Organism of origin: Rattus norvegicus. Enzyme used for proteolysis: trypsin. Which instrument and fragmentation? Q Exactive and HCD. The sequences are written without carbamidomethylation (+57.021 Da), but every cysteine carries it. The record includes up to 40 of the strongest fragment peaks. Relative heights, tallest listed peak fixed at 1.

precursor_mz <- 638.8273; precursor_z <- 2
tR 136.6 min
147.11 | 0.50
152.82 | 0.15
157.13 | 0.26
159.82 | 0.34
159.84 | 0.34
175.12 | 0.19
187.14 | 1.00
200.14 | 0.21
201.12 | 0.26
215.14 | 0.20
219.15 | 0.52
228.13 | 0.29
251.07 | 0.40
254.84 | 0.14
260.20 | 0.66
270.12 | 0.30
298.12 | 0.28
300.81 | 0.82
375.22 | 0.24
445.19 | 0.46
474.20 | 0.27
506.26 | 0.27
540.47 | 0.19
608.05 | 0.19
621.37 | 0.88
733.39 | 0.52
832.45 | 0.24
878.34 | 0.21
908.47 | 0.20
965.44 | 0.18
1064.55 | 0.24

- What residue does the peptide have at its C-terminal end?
  K = lysine.

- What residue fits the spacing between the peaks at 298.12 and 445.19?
  Delta = 147.07; match: phenylalanine (F) (residue mass 147.07).

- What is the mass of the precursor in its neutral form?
  In daltons, 1275.640, from (m/z − 1.00728) × 2.

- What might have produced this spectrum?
    [Gln->pyro-Glu]-QWFVNIMDIK	0.90

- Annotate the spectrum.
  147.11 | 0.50 [y1]
152.82 | 0.15 [?]
157.13 | 0.26 [?]
159.82 | 0.34 [?]
159.84 | 0.34 [?]
175.12 | 0.19 [?]
187.14 | 1.00 [?]
200.14 | 0.21 [?]
201.12 | 0.26 [?]
215.14 | 0.20 [?]
219.15 | 0.52 [?]
228.13 | 0.29 [?]
251.07 | 0.40 [?]
254.84 | 0.14 [?]
260.20 | 0.66 [y2]
270.12 | 0.30 [a2]
298.12 | 0.28 [b2]
300.81 | 0.82 [?]
375.22 | 0.24 [y3]
445.19 | 0.46 [b3]
474.20 | 0.27 [NIMD internal]
506.26 | 0.27 [y4]
540.47 | 0.19 [?]
608.05 | 0.19 [?]
621.37 | 0.88 [?]
733.39 | 0.52 [y6]
832.45 | 0.24 [y7]
878.34 | 0.21 [?]
908.47 | 0.20 [?]
965.44 | 0.18 [?]
1064.55 | 0.24 [?]

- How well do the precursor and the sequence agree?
  We calculate m/z 638.8234, so the error is +6.2 ppm.

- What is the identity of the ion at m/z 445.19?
  That peak, m/z 445.19, is b3: the first 3 residues (QWF), charge 1+.

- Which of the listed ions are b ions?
  b2 and b3.